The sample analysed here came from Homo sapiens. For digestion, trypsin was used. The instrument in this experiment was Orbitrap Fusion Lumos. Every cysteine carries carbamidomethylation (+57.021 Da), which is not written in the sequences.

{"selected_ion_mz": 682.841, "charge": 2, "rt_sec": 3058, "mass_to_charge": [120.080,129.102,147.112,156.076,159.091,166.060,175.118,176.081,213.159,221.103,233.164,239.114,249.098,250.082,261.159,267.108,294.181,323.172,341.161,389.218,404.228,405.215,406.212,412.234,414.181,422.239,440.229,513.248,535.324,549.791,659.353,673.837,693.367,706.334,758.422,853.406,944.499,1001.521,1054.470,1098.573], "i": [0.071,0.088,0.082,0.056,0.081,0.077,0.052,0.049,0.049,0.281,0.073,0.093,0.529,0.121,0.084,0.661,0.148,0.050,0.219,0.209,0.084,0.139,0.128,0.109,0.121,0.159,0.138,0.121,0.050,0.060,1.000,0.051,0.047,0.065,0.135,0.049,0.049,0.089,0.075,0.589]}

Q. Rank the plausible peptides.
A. EHPGWVPGVCVK
Estimated probability: 0.99
Close rivals: n/a

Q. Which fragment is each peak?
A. 659.353: y(6) | 267.108: b(2) | 1098.573: y(10) | 249.098: b(2)-H2O | 341.161: PGW internal | 440.229: PGWV internal | 758.422: y(7) | 406.212: y(3) | 513.248: PGVCV internal | 414.181: PGVC internal | 239.114: a(2) | 1001.521: y(9) | 129.102: y(1)-H2O | 147.112: y(1) | 159.091: immonium W | 706.334: b(6) | 549.791: y(10)++ | 673.837: parent-H2O++ | 944.499: y(8)

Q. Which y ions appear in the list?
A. y1, y3, y6, y7, y8, y9 and y10.